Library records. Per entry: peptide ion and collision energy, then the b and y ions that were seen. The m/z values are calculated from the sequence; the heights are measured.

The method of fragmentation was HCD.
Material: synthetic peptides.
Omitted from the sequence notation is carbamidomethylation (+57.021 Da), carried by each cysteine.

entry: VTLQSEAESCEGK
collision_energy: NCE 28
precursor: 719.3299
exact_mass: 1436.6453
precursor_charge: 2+
MZ: [147.11, 201.12, 204.13, 314.21, 333.18, 442.27, 455.18, 493.21, 529.30, 562.73, 580.24, 619.27, 658.34, 669.80, 709.28, 780.32, 909.36, 996.39, 1124.45, 1237.54, 1338.58]
relInt: [2, 24, 8, 1, 6, 9, 1, 8, 2, 11, 22, 16, 1, 3, 16, 34, 25, 100, 32, 20, 5]
label: ["y1", "b2", "y2", "b3", "y3", "b4", "y8²⁺", "y4", "b5", "y10²⁺", "y5", "y11²⁺", "b6", "y12²⁺", "y6", "y7", "y8", "y9", "y10", "y11", "y12"]

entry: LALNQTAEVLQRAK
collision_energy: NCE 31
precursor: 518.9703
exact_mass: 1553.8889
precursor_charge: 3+
MZ: [147.11, 185.13, 298.21, 374.25, 457.77, 508.30, 572.33, 615.39, 629.35, 685.89, 721.41, 843.50, 914.54, 1015.59]
relInt: [27, 42, 6, 6, 8, 13, 27, 13, 73, 100, 80, 12, 11, 11]
label: ["y1", "b2", "b3", "y3", "y8²⁺", "y9²⁺", "y10²⁺", "y5", "y11²⁺", "y12²⁺", "y13²⁺", "y7", "y8", "y9"]

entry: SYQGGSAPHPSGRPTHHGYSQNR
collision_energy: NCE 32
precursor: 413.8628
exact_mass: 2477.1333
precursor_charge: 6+
MZ: [175.12, 251.10, 289.16, 379.16, 417.22, 431.20, 504.25, 531.93, 577.61, 598.78, 604.62, 667.32, 724.34, 740.85, 748.86, 797.39]
relInt: [81, 42, 77, 16, 20, 54, 50, 77, 17, 14, 9, 29, 76, 13, 26, 100]
label: ["y1", "b2", "y2", "b3", "y3", "y7²⁺", "y4", "y14³⁺", "y15³⁺", "y10²⁺", "b18³⁺", "y5", "y6", "b15²⁺", "y13²⁺", "y14²⁺"]

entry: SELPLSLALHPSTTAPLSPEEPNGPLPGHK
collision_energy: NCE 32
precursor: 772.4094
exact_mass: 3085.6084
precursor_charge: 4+
MZ: [147.11, 217.08, 284.17, 330.17, 341.19, 410.23, 427.22, 438.25, 458.75, 523.27, 636.32, 648.38, 679.84, 705.40, 736.38, 784.91, 819.45, 820.43, 908.50, 916.50, 919.82, 921.47, 1013.52, 1045.54, 1082.05, 1138.59, 1174.59, 1271.64, 1358.67, 1471.75, 1568.81]
relInt: [2, 100, 4, 13, 2, 2, 2, 42, 20, 2, 31, 9, 10, 15, 1, 7, 8, 3, 2, 66, 1, 2, 2, 8, 1, 1, 8, 33, 11, 2, 5]
label: ["y1", "b2", "y2", "b3", "y3", "y8²⁺", "b4", "y4", "y9²⁺", "y10²⁺", "y12²⁺", "y6", "y13²⁺", "y7", "y14²⁺", "y15²⁺", "y8", "y16²⁺", "b18²⁺", "y9", "y27³⁺", "y18²⁺", "y20²⁺", "y10", "y21²⁺", "y22²⁺", "y11", "y12", "y13", "y14", "y15"]

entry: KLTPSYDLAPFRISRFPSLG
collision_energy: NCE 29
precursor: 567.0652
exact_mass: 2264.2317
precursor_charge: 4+
MZ: [189.12, 242.19, 343.23, 403.21, 426.24, 440.29, 459.75, 527.32, 580.31, 590.34, 638.86, 641.68, 674.38, 690.38, 693.05, 730.92, 788.44, 805.41, 869.97, 873.49, 918.49]
relInt: [3, 3, 9, 1, 7, 2, 2, 12, 2, 3, 100, 2, 50, 5, 4, 29, 28, 24, 4, 2, 9]
label: ["y2", "b2", "b3", "b7²⁺", "y11³⁺", "b4", "b8²⁺", "b5", "y15³⁺", "y10²⁺", "y11²⁺", "y17³⁺", "y12²⁺", "b6", "b18³⁺", "y13²⁺", "y14²⁺", "b7", "y15²⁺", "b15²⁺", "b8"]

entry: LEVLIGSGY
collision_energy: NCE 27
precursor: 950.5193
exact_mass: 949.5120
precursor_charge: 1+
MZ: [182.08, 239.10, 243.13, 326.13, 342.20, 383.16, 455.29, 496.24, 568.37, 609.32, 625.39, 708.39, 712.42, 769.45]
relInt: [2, 4, 27, 7, 100, 9, 99, 34, 21, 15, 8, 4, 6, 3]
label: ["y1", "y2", "b2", "y3", "b3", "y4", "b4", "y5", "b5", "y6", "b6", "y7", "b7", "b8"]

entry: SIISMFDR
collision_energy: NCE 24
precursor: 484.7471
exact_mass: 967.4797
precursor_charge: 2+
MZ: [175.12, 201.12, 284.63, 290.15, 314.21, 328.15, 384.69, 401.24, 437.21, 441.23, 532.28, 568.25, 655.29, 768.37, 881.45]
relInt: [4, 56, 1, 1, 7, 1, 14, 2, 10, 1, 1, 17, 75, 100, 1]
label: ["y1", "b2", "y4²⁺", "y2", "b3", "y5²⁺", "y6²⁺", "b4", "y3", "y7²⁺", "b5", "y4", "y5", "y6", "y7"]